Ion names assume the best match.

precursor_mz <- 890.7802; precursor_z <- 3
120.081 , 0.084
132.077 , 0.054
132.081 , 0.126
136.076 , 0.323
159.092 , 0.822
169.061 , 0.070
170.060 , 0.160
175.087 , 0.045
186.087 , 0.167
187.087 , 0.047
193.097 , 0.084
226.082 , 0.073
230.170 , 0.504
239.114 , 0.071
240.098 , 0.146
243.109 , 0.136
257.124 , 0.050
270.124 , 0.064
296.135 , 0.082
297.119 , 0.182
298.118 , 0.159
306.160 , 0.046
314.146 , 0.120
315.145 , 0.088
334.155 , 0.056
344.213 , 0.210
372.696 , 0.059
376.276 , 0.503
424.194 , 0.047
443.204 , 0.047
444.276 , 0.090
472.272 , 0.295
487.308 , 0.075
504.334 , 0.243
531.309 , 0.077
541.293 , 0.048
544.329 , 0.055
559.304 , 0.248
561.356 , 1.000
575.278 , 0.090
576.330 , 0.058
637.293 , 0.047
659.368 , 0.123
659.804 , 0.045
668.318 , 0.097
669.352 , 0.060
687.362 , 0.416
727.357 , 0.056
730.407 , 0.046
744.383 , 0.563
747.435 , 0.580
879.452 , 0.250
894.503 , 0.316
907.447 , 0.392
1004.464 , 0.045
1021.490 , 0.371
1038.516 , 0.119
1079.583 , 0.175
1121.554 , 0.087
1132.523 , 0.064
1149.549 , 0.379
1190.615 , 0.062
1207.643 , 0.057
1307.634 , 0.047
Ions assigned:
120.08  imm(F)
136.08  imm(Y)
159.09  imm(W)
186.09  QG internal
230.17  intact tag
243.11  NQ internal
257.12  QQ internal
306.16  FW-CO internal
314.15  QQG internal
315.15  QW internal
334.16  FW internal
344.21  b1
376.28  y1
443.20  QWQ internal
444.28  a2
472.27  b2
487.31  y2-NH3
504.33  y2
531.31  a3
541.29  b3-H2O
544.33  y3-NH3
559.30  b3
561.36  y3
659.37  a4
669.35  b4-H2O
687.36  b4
727.36  b5-NH3
730.41  y4-NH3
744.38  b5
747.44  y4
879.45  a6
894.50  y5
907.45  b6
1004.46  b7-NH3
1021.49  b7
1079.58  y7
1121.55  a8
1132.52  b8-NH3
1149.55  b8
1190.62  y8-NH3
1207.64  y8
Match: (+229.16)-NQSQGYNQWQQGQFWGQK(+229.16)
Reliability: 99%
Runners-up: none in contention
PTMs: a TMT 6/10/11-plex tag on the N-terminus and a TMT 6/10/11-plex tag on K18
Chemical formula: C114[13C]8H174N32[15N]2O34
Calculated monoisotopic mass: 2669.3141 Da
Error: +1.8 ppm
Intensity explained: 83%
Backbone bonds with an ion: 15 of 17
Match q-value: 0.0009
Protein: Heterogeneous nuclear ribonucleoprotein U (HNRNPU, Q00839)
Residues: 797-814
Observed mass: 2669.319 Da

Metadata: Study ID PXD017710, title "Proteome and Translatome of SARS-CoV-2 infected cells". Biological source: Homo sapiens. Recorded for this sample: run type: fraction series; material: cells; fraction: 6. Enzyme used for proteolysis: trypsin. Instrument: Q Exactive HF, HCD.